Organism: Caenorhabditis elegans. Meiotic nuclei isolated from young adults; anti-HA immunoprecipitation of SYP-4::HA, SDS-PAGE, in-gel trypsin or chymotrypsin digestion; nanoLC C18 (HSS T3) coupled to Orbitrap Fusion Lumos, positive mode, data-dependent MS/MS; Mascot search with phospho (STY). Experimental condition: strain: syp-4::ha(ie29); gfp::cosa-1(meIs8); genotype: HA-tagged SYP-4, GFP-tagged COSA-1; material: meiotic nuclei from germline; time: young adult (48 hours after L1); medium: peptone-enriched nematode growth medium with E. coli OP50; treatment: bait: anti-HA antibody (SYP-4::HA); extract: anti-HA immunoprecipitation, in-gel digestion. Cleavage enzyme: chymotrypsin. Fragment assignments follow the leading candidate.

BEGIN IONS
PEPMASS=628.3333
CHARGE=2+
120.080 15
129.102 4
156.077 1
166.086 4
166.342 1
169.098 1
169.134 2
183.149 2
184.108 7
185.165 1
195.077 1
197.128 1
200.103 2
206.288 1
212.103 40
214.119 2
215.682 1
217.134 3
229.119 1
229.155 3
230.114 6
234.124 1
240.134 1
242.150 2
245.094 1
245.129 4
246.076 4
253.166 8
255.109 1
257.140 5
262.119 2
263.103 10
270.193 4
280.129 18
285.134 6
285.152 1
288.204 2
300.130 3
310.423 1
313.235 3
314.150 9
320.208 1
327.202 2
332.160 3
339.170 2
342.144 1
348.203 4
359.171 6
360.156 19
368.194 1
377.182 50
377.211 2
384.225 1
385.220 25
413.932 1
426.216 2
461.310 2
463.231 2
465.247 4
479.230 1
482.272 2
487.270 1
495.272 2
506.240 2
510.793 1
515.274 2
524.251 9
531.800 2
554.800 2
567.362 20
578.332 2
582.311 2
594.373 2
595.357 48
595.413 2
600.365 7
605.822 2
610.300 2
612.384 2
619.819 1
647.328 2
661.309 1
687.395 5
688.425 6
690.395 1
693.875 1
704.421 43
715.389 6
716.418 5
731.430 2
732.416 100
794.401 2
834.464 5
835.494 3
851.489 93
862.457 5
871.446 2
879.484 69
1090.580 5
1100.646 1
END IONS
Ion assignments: 166.086 y1, 280.129 y2, 377.182 y3, 524.251 y4, 661.309 y5, 871.446 y7, 270.193 b2, 385.220 b3, 482.272 b4, 595.357 b5, 732.416 b6, 879.484 b7, 1090.580 b9, 262.119 y2-H2O, 263.103 y2-NH3, 359.171 y3-H2O, 360.156 y3-NH3, 506.240 y4-H2O, 253.166 b2-NH3, 368.194 b3-NH3, 465.247 b4-NH3, 578.332 b5-NH3, 715.389 b6-NH3, 862.457 b7-NH3, 567.362 a5, 704.421 a6, 851.489 a7, 619.819 precursor-NH3++, 184.108 int PN-CO, 212.103 int PN, 217.134 int FP-CO, 245.129 int FP, 257.140 int HF-CO, 285.134 int HF, 348.203 int PIH, 463.231 int DPIH, 495.272 int PIHF, 120.080 immonium F
Rank 1: IRDPIHFPNF
Probability correct: 99%
Could also be: n/a
Formula: C60H86N16O14; Theoretical neutral mass: 1254.6509 Da; Precursor error: +0.9 ppm; Share of listed intensity explained: 82%; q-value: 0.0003; Protein's organism: Caenorhabditis elegans